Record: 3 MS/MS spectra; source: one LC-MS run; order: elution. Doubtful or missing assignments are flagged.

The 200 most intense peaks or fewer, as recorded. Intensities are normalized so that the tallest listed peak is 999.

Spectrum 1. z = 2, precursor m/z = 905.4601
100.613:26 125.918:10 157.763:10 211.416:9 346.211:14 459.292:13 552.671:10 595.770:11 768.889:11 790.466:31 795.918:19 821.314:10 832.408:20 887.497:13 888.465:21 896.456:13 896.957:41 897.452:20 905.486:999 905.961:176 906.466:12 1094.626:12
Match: SDQQEQHKQLELAQK 0.90
Molecular formula: C75H124N24O28
Fragment annotation: 346.211 y3, 459.292 y4, 795.918 y13-NH3²⁺, 832.408 b14²⁺, 896.456 parent-H2O²⁺, 896.957 parent-NH3²⁺, 897.452 parent-NH3²⁺+i, 1094.626 y9

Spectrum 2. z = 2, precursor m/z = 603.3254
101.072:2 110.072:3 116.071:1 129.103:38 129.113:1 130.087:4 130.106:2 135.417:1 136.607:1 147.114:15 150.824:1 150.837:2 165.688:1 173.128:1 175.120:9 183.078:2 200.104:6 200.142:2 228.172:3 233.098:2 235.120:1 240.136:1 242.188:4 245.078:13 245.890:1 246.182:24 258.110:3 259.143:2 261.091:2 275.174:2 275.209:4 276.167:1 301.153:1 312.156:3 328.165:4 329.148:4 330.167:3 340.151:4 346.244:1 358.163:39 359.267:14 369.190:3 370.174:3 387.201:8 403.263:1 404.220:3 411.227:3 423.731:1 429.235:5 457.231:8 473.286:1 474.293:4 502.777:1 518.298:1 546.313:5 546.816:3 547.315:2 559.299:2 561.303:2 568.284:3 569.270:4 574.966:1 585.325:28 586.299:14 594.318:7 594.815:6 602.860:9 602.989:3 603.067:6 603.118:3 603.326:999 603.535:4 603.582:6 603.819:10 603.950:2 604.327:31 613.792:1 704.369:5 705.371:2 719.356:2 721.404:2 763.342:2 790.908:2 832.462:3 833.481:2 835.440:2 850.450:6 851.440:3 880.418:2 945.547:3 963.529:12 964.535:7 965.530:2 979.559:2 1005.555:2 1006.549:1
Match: EMIKWDQKK 0.90
Molecular formula: C54H88N14O15S
Fragment annotation: 101.072 imm(Q), 129.103 y1-H2O, 130.087 y1-NH3, 130.106 y1-H2O+i, 147.114 y1, 233.098 a2, 261.091 b2, 275.209 y2, 403.263 y3, 473.286 y7²⁺, 518.298 y4, 594.318 parent-H2O²⁺, 594.815 parent-H2O²⁺+i, 603.326 parent²⁺, 704.369 y5, 705.371 y5+i, 832.462 y6, 945.547 y7

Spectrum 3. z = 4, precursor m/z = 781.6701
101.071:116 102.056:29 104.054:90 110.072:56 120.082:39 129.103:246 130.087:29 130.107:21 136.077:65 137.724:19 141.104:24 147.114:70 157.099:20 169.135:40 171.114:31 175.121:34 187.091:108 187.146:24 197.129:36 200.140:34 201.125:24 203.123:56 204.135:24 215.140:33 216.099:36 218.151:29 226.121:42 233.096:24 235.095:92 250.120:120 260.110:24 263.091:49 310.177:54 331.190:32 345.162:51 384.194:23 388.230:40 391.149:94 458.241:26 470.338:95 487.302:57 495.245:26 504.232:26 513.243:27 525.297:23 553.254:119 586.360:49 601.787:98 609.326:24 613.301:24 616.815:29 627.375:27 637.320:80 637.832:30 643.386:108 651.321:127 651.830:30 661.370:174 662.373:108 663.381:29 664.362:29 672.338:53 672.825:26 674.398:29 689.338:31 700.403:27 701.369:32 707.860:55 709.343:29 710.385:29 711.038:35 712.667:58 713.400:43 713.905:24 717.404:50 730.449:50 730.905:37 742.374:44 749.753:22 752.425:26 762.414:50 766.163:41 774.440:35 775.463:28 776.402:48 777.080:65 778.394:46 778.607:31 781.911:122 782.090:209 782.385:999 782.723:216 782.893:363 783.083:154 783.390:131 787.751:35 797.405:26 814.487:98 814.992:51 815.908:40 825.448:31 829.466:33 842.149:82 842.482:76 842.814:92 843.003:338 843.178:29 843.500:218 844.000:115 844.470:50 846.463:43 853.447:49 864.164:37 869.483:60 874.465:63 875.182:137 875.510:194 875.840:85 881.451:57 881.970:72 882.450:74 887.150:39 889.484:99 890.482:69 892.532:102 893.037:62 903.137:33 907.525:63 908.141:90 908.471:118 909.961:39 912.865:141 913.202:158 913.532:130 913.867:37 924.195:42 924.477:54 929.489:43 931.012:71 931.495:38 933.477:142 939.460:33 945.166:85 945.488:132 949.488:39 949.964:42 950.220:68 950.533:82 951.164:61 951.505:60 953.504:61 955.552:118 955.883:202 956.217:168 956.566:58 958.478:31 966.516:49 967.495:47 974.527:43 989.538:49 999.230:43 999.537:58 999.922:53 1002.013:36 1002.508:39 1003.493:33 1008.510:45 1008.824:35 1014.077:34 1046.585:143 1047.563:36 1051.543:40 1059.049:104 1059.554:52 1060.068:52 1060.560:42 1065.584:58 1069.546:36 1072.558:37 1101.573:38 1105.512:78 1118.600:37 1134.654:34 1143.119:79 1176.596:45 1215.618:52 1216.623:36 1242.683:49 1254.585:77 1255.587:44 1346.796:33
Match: SQSVKPPELVIKPVQNDM[Oxidation]EVDIPEFLR 0.60
Fragment annotation: 101.071 imm(Q), 102.056 imm(E), 104.054 imm(M), 120.082 imm(F), 175.121 y1, 216.099 b2, 331.190 y5²⁺, 384.194 b4-H2O, 609.326 b6-H2O, 661.370 y5, 662.373 y5+i, 663.381 y5+2i, 774.440 y6, 825.448 a8, 853.447 b8, 889.484 y7, 890.482 y7+i, 908.141 y23³⁺, 908.471 y23³⁺+i, 949.488 b9-NH3, 966.516 b9, 1047.563 b10-H2O, 1065.584 b10

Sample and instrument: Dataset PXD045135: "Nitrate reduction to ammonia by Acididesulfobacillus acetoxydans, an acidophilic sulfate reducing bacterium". Organism(s): Acididesulfobacillus acetoxydans. Sample details: strain: DSM 29876; material: cells; medium: anoxic basal medium with glycerol and yeast extract; time: mid-exponential phase; treatment: nitrate as electron acceptor (20 mM nitrate). The protease used was trypsin. Mass spectrometer Orbitrap Exploris 480, fragmentation HCD.